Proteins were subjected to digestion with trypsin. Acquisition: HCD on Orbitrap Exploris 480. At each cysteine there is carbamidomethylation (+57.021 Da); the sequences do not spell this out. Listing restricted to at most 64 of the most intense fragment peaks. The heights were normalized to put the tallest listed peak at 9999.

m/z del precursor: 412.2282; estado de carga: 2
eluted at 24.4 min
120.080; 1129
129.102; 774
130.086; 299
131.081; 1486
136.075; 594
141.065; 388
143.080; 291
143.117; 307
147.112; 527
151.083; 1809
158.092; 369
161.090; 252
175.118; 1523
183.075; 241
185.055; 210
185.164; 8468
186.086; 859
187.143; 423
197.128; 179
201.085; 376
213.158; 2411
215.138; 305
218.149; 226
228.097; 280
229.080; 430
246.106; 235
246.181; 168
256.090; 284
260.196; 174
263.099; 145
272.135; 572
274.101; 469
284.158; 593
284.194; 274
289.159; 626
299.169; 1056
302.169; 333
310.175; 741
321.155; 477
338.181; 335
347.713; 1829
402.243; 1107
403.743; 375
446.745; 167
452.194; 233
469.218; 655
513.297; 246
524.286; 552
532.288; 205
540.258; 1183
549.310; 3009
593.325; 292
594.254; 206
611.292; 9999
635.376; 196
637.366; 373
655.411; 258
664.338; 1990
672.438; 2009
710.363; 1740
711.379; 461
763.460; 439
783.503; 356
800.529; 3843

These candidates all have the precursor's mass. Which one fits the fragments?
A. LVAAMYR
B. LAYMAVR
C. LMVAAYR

The peptide is LVAAMYR (A).

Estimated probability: 0.99
Marked peaks:
  136.075 Y immonium
  143.080 AA internal
  158.092 y1-NH3
  175.118 y1
  185.164 a2
  213.158 b2
  284.194 b3
  321.155 y2-NH3
  338.181 y2
  452.194 y3-NH3
  469.218 y3
  540.258 y4
  611.292 y5
  710.363 y6